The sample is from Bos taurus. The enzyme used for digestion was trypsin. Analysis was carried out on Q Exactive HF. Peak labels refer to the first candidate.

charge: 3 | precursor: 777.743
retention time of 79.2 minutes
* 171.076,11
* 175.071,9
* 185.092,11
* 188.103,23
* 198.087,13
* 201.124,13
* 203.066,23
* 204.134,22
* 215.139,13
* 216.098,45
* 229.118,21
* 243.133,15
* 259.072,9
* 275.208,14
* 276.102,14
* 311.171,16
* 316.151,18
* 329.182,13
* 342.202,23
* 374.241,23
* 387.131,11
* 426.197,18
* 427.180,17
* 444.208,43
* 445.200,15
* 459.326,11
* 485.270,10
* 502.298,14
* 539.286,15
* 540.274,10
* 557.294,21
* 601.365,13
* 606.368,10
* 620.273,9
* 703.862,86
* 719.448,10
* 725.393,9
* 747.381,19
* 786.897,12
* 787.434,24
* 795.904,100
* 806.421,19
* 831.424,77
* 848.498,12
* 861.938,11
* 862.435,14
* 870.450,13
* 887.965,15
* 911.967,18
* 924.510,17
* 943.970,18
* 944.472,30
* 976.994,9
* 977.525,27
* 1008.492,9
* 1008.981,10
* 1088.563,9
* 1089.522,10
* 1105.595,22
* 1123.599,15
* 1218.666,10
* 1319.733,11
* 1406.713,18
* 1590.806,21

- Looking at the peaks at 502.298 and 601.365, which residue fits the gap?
  The residue mass of valine (V) is 99.068, which matches the gap of 99.067.

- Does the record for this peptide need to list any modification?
  The answer is no.

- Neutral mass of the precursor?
  Neutral mass = 3 × (m/z − 1.00728) = 2330.207 Da.

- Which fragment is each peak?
  y2+ = 204.13, y4+ = 374.24, y5+ = 502.30, y6+ = 601.37, y8+ = 924.51, y10+ = 1123.60, y13+ = 1406.71, y13++ = 703.86, y14++ = 747.38, y15+ = 1590.81, y15++ = 795.90, y16++ = 831.42, y17++ = 887.97, b2+ = 216.10, b3+ = 329.18, b4+ = 444.21, b5+ = 557.29, y5-NH3+ = 485.27, y15-H2O++ = 786.90, b2-H2O+ = 198.09, b3-H2O+ = 311.17, b4-H2O+ = 426.20, b4-NH3+ = 427.18, b5-H2O+ = 539.29, a2+ = 188.10, int. PS = 185.09, int. LD-CO = 201.12, int. TL = 215.14, int. LD = 229.12, int. LDL = 342.20

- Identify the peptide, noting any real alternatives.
  NTLDLIAPSPADAQHWVQGLGK (confidence 99%)
Likely also present: SDLEM[Oxidation]QYETLQEELM[Oxidation]ALKK (3+, m/z 777.71): b2+ = 203.07, y2+ = 275.21, b3+ = 316.15, y4+ = 459.33, y5+ = 606.37, y6+ = 719.45, y9+ = 1105.60